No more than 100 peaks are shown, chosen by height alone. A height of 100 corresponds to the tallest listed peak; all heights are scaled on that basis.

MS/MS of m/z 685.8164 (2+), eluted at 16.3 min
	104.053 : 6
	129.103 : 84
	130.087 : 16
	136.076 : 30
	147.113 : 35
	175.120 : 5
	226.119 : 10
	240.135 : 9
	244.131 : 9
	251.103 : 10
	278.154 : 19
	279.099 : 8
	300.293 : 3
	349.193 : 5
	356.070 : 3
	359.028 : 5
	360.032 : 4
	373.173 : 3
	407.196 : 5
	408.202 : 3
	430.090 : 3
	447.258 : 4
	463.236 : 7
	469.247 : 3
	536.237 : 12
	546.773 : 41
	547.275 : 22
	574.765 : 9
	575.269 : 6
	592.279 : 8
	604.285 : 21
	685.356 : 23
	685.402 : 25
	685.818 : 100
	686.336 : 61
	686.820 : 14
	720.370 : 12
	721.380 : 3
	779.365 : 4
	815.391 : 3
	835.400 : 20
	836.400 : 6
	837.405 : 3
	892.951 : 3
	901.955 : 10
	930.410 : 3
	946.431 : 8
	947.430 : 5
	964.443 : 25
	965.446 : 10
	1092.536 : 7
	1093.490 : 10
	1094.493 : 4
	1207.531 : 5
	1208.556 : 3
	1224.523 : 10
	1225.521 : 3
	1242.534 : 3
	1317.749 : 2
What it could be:
* YDKEDKENAMK	very high
Mods: none; Share of listed intensity explained: 72%; Cleavages seen: 10 of 10; Protein's organism: Mus musculus; Order not fixed by the main ion series: none
Fragment matches:
  104.053 immonium M
  129.103 y1-H2O
  130.087 y1-NH3
  136.076 immonium Y
  147.113 y1
  244.131 DK internal
  251.103 a2
  278.154 y2
  279.099 b2
  349.193 y3
  373.173 DKE internal
  407.196 b3
  408.202 b3 isotope
  463.236 y4
  536.237 b4
  546.773 y9++
  547.275 y9++ isotope
  592.279 y5
  604.285 y10++
  685.818 precursor++
  720.370 y6
  721.380 y6 isotope
  779.365 b6
  835.400 y7
  836.400 y7 isotope
  837.405 y7 2nd isotope
  946.431 y8-H2O
  947.430 y8-H2O isotope
  964.443 y8
  965.446 y8 isotope
  1092.536 y9
  1093.490 b9
  1094.493 b9 isotope
  1224.523 b10
  1225.521 b10 isotope

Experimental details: The sample originates from Mus musculus. Sample conditions: material: nuclear extract; extract: GFP-trap immunoprecipitate. The sample was digested using trypsin. Setup: Q Exactive HF-X, HCD.